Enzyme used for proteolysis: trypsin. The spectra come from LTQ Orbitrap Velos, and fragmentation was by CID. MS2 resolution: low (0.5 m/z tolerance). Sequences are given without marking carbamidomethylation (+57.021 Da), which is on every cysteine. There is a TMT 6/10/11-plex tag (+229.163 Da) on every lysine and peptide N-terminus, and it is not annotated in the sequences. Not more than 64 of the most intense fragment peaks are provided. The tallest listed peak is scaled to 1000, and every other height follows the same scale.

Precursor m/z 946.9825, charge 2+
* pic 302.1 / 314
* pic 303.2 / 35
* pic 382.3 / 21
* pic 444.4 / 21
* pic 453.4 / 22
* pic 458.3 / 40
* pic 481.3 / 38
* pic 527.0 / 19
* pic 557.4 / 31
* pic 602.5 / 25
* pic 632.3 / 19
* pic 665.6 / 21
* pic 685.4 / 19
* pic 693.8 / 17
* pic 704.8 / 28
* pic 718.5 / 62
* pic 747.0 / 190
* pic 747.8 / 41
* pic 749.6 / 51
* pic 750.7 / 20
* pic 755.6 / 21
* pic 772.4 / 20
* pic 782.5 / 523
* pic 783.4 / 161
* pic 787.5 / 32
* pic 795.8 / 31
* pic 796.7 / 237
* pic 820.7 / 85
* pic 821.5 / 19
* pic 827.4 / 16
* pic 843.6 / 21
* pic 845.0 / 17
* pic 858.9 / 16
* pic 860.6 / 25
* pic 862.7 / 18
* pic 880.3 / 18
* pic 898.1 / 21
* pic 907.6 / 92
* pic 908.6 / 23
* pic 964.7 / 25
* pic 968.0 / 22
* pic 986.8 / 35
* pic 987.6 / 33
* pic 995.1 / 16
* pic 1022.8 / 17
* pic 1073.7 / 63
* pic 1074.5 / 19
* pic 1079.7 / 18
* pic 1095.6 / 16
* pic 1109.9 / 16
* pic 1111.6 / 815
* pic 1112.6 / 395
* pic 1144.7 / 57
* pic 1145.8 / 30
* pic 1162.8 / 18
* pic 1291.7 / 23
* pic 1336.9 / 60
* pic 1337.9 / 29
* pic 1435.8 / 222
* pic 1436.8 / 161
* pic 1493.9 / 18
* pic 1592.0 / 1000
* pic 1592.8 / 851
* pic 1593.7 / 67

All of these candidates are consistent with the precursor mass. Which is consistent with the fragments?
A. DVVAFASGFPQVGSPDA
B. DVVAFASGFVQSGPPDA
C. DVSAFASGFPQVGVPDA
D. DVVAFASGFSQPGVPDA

Answer: C

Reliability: very high
Peak identities: b_14 = 1592.0, b_9 = 1111.6, y_8 = 782.5, b_9 isotope = 1112.6, y_3 = 302.1, b_12 = 1435.8, b_12 isotope = 1436.8, y_8 isotope = 783.4, b_7 = 907.6, b_6 = 820.7, y_11 = 1073.7, b_11 = 1336.9, y_12 = 1144.7, b_5 = 749.6, y_5 = 458.3, y_10 = 986.8, y_6 = 557.4, y_12 isotope = 1145.8, b_11 isotope = 1337.9, b_4 = 602.5, b_8 = 964.7, b_7 isotope = 908.6, y_13 = 1291.7, b_2 = 444.4, b_5 isotope = 750.7, b_6 isotope = 821.5